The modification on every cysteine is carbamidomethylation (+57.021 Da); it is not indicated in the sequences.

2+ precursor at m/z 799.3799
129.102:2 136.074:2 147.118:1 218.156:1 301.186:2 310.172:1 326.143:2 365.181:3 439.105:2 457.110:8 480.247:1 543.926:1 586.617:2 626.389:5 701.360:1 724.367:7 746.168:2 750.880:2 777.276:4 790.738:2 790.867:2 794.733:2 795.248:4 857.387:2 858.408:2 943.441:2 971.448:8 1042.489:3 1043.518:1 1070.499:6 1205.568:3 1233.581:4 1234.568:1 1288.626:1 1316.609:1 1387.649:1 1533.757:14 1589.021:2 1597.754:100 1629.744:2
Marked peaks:
y3 +M(+15.99)AK 365.181
b7 857.387
b8 +N 971.448
b9 +V 1070.499
b10 +Y 1233.581
y1-H2O 129.102
y3-CH4SO 301.186
a8 943.441
a10 1205.568
p-NH3(2+) 790.867
Y immonium 136.074
Potential peptides:
1) (+42.01)-ATEVREENVYM(+15.99)AK [90%]
PTMs: acetylation on the N-terminus and oxidation on M11
Chemical formula: C67H108N18O25S
Theoretical neutral mass: 1596.7454 Da
Intensity explained: 17%
Bond coverage: 4 of 12
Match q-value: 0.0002
Residues the ladder does not order: A1-E7, M11-K13

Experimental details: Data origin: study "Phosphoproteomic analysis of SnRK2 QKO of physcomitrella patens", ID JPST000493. The digesting enzyme was trypsin. Data were collected on TripleTOF 5600.